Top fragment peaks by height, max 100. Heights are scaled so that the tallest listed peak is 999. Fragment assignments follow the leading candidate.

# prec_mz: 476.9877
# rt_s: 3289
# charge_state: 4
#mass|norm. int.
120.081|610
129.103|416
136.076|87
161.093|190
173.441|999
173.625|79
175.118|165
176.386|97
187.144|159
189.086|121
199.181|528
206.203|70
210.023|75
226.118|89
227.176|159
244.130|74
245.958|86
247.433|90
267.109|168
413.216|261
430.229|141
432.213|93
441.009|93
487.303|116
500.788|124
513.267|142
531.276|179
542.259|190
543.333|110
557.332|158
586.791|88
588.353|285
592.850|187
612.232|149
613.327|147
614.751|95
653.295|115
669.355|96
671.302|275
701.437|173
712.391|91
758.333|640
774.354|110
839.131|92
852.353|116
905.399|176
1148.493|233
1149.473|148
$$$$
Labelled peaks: 120.081: F immonium; 129.103: y1-H2O; 199.181: a2; 227.176: b2; 413.216: y3; 430.229: int. SDKV; 432.213: int. TSDK; 542.259: y4; 653.295: y5-H2O; 671.302: y5; 758.333: y6; 905.399: y7; 1148.493: y9
Peptide call: LLTSDKVENFSEEHEK (strong, 90%)
Molecular formula: C82H129N21O31 | Monoisotopic mass: 1903.9163 Da | Mass error: +2.8 ppm | Cleavages seen: 7 of 15 | From protein: Wings apart-like protein homolog (Wapl, Q65Z40) | Order taken from the database: T3-V7, E8-N9, H14-K16

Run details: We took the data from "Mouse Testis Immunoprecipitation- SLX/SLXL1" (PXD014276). Sampled organism(s): Mus musculus. The sample: material: testis lysate; treatment: SLX/SLXL1 antibody immunoprecipitation. Proteolytic enzyme: trypsin. Dissociation method: HCD.